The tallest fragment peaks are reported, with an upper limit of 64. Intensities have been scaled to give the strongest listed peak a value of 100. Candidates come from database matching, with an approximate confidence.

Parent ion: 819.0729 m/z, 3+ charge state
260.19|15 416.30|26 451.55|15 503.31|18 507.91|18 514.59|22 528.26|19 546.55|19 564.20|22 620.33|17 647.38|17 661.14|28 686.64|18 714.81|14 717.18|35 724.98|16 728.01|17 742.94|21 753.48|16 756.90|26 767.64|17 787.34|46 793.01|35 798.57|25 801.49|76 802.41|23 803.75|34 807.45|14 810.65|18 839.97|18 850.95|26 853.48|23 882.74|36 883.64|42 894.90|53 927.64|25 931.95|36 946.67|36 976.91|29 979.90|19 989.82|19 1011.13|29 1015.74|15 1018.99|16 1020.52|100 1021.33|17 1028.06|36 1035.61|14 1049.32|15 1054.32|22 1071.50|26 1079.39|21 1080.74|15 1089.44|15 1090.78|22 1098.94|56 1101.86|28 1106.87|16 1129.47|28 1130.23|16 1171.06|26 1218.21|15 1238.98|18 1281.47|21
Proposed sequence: EIASYPDGEFM[Oxidation]QQILDVSGVLK
Conf.: probable
Molecular formula: C109H171N25O37S
Theoretical neutral mass: 2454.1988 Da
Precursor error: -0.8 ppm
Matched intensity: 32%
Backbone bonds with an ion: 11 of 21
Measured neutral mass: 2454.197 Da
Stretches of unproven order: E1-I2, A3-S4, D7-Q13, L21-K22
Peak identities: y2 (260.19) | y4 (416.30) | y5 (503.31) | b5 (564.20) | b6 (661.14) | y7 (717.18) | b13(2+) (756.90) | b16(2+) (927.64) | y17(2+) (946.67) | b17(2+) (976.91) | b18(2+) (1020.52) | y18(2+) (1028.06) | b19(2+) (1049.32) | y10 or y19(2+) (1071.50) | b20-H2O(2+) (1089.44) | b20(2+) (1098.94) | y20(2+) (1106.87)

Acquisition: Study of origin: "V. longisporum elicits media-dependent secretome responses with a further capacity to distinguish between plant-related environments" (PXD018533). Source organism: Verticillium longisporum. Sample details: strain: Vl43; material: culture supernatant (exoproteome); medium: simulated xylem medium; time: 4 days in test medium after 4 days pre-culture. The enzyme used for digestion was trypsin. Fragmentation: CID; instrument: LTQ Orbitrap Velos. Fragment tolerance: 0.5 m/z.